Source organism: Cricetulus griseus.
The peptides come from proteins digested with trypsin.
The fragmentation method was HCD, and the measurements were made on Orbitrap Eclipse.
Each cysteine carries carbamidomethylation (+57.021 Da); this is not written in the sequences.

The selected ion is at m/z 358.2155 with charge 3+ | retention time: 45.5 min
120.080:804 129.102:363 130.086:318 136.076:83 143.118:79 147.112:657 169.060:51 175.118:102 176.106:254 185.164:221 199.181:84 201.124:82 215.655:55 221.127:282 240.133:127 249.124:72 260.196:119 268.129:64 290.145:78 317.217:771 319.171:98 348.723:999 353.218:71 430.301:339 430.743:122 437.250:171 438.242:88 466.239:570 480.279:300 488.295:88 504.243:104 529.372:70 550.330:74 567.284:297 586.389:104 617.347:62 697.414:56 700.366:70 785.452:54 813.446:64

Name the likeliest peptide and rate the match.
LVDRDTLLK
P(correct): 0.99
Runners-up: none

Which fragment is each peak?
147.112 is y1, 260.196 is y2, 430.743 is y7^2, 480.279 is y8^2, 700.366 is b6, 813.446 is b7, 129.102 is y1-H2O, 130.086 is y1-NH3, 185.164 is a2, 785.452 is a7

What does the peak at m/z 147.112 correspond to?
The ion at m/z 147.112 is y1, corresponding to the last residue (K), charge 1+.